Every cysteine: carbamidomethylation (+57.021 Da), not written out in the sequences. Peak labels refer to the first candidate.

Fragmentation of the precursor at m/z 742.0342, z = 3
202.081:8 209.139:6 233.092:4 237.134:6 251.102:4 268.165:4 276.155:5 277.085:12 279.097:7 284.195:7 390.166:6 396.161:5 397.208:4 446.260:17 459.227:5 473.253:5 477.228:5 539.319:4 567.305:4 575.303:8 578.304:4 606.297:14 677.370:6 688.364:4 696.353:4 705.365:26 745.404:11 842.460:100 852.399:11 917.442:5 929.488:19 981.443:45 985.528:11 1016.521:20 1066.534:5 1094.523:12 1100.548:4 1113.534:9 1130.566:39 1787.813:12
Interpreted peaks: 276.16 -> y2, 446.26 -> y4, 575.30 -> y5, 745.40 -> y7, 842.46 -> y8, 929.49 -> y9, 1016.52 -> y10, 1130.57 -> y11, 202.08 -> b2, 396.16 -> b4, 606.30 -> b6, 705.37 -> b7, 852.40 -> b8, 981.44 -> b9, 1094.52 -> b10, 1113.53 -> y11-NH3, 917.44 -> b9-CH4SO, 578.30 -> a6, 677.37 -> a7, 1066.53 -> a10, 268.17 -> int(GPL), 277.09 -> int(M[Oxidation]E), 390.17 -> int(M[Oxidation]EI), 397.21 -> int(PGLE)
Match: SNHGPLVM[Oxidation]EINSSPGLEGIEK
Confidence in the match: 99%
Calculated monoisotopic mass: 2223.0841 Da
Precursor mass error: -1.5 ppm
Backbone bonds with an ion: 14 of 20
Source protein: Probable alpha-L-glutamate ligase (rimK, B1XQE7)
Protein positions: 252-272
Neutral mass: 2223.081 Da

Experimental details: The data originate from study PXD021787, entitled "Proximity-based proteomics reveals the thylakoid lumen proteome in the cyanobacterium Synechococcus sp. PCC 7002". The study's record names Synechococcus sp. and Picosynechococcus sp. PCC 7002. APEX2 proximity labelling was used to map the thylakoid lumen proteome of the cyanobacterium Synechococcus sp. PCC 7002. Biotinylated proteins from cells expressing lumen-targeted PsbU-APEX2 were compared with those from cells expressing cytoplasmic GFP-APEX2 (two independent samples each) by label-free proteomics. Proteins were digested with trypsin. Instrument used: Q Exactive HF-X. Peaks come from MaxQuant's processed lists, in which most multiply charged fragments are given as 1+.